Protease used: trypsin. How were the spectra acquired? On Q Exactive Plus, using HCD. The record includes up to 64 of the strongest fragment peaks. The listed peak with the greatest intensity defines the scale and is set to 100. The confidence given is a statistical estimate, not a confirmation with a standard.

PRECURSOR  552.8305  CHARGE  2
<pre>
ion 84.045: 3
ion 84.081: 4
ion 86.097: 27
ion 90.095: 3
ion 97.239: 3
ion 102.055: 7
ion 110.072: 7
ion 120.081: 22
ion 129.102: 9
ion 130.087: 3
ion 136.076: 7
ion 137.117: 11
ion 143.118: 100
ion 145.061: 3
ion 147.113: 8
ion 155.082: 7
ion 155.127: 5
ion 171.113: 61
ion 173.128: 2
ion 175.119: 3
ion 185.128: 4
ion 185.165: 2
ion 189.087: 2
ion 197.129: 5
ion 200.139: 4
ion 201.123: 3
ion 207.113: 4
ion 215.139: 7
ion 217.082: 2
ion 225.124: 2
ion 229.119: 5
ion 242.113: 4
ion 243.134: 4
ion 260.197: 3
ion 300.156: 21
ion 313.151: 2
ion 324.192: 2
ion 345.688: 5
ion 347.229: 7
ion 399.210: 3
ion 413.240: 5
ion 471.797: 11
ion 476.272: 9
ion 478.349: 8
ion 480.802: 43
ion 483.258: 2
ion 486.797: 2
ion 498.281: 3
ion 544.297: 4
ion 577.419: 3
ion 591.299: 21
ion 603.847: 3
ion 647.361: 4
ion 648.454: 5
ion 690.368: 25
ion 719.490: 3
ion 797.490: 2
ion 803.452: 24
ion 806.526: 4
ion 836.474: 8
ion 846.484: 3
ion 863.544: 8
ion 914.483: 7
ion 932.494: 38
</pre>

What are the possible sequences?
GSPGSAAVPLLK(+8)
Reliability: firm, 99%

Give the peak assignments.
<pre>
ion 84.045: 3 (?)
ion 84.081: 4 (?)
ion 86.097: 27 (imm(L/I))
ion 90.095: 3 (?)
ion 97.239: 3 (?)
ion 102.055: 7 (?)
ion 110.072: 7 (?)
ion 120.081: 22 (?)
ion 129.102: 9 (?)
ion 130.087: 3 (?)
ion 136.076: 7 (?)
ion 137.117: 11 (y1-H2O)
ion 143.118: 100 (?)
ion 145.061: 3 (b2)
ion 147.113: 8 (?)
ion 155.082: 7 (?)
ion 155.127: 5 (y1)
ion 171.113: 61 (?)
ion 173.128: 2 (?)
ion 175.119: 3 (?)
ion 185.128: 4 (?)
ion 185.165: 2 (?)
ion 189.087: 2 (?)
ion 197.129: 5 (?)
ion 200.139: 4 (?)
ion 201.123: 3 (?)
ion 207.113: 4 (?)
ion 215.139: 7 (?)
ion 217.082: 2 (?)
ion 225.124: 2 (?)
ion 229.119: 5 (?)
ion 242.113: 4 (b3)
ion 243.134: 4 (?)
ion 260.197: 3 (?)
ion 300.156: 21 (?)
ion 313.151: 2 (?)
ion 324.192: 2 (?)
ion 345.688: 5 (?)
ion 347.229: 7 (?)
ion 399.210: 3 (?)
ion 413.240: 5 (?)
ion 471.797: 11 (y10-H2O^2+)
ion 476.272: 9 (?)
ion 478.349: 8 (y4)
ion 480.802: 43 (y10^2+)
ion 483.258: 2 (?)
ion 486.797: 2 (?)
ion 498.281: 3 (?)
ion 544.297: 4 (?)
ion 577.419: 3 (y5)
ion 591.299: 21 (?)
ion 603.847: 3 (?)
ion 647.361: 4 (?)
ion 648.454: 5 (y6)
ion 690.368: 25 (?)
ion 719.490: 3 (y7)
ion 797.490: 2 (?)
ion 803.452: 24 (?)
ion 806.526: 4 (y8)
ion 836.474: 8 (?)
ion 846.484: 3 (?)
ion 863.544: 8 (y9)
ion 914.483: 7 (?)
ion 932.494: 38 (?)
</pre>